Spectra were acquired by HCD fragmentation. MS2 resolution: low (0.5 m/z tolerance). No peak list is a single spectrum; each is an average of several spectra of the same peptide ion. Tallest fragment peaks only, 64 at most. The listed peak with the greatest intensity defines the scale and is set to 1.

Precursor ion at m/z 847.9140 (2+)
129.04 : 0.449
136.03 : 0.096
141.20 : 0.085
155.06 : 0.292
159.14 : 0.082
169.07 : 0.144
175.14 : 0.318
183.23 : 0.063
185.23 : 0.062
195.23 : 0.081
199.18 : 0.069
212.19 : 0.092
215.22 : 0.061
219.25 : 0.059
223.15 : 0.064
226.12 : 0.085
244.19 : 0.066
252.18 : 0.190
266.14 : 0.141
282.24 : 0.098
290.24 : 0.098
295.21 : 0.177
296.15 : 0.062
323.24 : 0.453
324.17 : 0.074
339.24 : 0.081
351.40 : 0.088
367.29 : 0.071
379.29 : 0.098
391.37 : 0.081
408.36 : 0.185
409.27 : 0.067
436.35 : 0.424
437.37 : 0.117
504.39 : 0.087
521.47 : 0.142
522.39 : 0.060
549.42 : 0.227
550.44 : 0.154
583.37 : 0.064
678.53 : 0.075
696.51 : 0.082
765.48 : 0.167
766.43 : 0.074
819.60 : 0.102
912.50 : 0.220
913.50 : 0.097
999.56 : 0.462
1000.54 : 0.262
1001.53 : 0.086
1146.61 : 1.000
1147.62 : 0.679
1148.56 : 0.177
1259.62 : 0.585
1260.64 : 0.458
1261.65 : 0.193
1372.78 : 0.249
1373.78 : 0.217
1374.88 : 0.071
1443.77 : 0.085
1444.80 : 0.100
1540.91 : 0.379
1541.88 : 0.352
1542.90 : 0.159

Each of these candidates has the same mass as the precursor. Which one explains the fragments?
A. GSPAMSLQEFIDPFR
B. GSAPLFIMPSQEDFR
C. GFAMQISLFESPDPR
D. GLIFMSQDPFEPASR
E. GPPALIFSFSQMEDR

E, that is, GPPALIFSFSQMEDR. The number of matched b and y ions is 3 for A, 5 for B, 2 for C, 2 for D and 19 for E.

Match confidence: very strong
Fragment annotation: 1146.61 [y9]; 1147.62 [y9 isotope]; 1259.62 [y10]; 999.56 [y8]; 1260.64 [y10 isotope]; 323.24 [b4]; 436.35 [b5]; 1540.91 [y13]; 1541.88 [y13 isotope]; 175.14 [y1]; 155.06 [b2]; 1000.54 [y8 isotope]; 1372.78 [y11]; 549.42 [b6]; 912.50 [y7]; 1373.78 [y11 isotope]; 252.18 [b3]; 408.36 [a5]; 295.21 [a4]; 765.48 [y6 or b8-H2O]; 521.47 [a6]; 437.37 [b5 isotope]; 819.60 [y14++]; 290.24 [y2]; 913.50 [y7 isotope]; 1443.77 [y12]; 696.51 [b7]